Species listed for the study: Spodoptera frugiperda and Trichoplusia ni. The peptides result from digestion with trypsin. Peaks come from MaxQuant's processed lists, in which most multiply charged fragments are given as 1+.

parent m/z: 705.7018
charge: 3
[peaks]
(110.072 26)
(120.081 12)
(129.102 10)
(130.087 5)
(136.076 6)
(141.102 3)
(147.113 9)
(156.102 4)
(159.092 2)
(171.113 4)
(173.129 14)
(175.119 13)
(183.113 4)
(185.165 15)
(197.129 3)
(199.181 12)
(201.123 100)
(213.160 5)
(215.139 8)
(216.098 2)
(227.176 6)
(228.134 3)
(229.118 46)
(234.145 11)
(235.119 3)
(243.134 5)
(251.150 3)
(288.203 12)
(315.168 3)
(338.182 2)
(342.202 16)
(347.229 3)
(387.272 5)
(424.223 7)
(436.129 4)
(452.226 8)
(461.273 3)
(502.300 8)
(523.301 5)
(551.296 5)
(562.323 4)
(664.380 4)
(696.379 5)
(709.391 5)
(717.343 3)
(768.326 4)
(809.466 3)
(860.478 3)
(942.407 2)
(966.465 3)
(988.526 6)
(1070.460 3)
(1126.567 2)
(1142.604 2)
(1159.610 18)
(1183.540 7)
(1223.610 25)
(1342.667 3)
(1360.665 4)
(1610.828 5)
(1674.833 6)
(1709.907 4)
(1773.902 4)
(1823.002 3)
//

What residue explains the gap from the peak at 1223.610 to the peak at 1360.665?
Gap 137.055: histidine (H), residue mass 137.059.

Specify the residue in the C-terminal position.
K (lysine).

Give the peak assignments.
110.072 = imm. H | 120.081 = imm. F | 129.102 = y1-H2O | 130.087 = y1-NH3 | 147.113 = y1 | 185.165 = internal-LV-CO | 199.181 = internal-IL-CO | 201.123 = a2 | 213.160 = internal-LV | 216.098 = internal-TN | 227.176 = internal-IL | 228.134 = internal-NL | 229.118 = b2 | 234.145 = y2 | 235.119 = internal-HP | 251.150 = internal-LH | 315.168 = internal-NSL | 338.182 = internal-SLH | 342.202 = b3 | 347.229 = y3 | 452.226 = internal-NSLH | 461.273 = y4 | 562.323 = y5 | 709.391 = y6 | 1126.567 = y10 | 1142.604 = b11-H2O | 1159.610 = y11-CH4SO | 1223.610 = y11 | 1342.667 = y12-H2O | 1360.665 = y12 | 1610.828 = y15-CH4SO | 1674.833 = y15 | 1709.907 = y16-CH4SO | 1773.902 = y16 | 1823.002 = y17-CH4SO

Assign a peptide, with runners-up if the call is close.
DILVNSLHPGNM(ox)VFTNLSK
Certainty: 0.99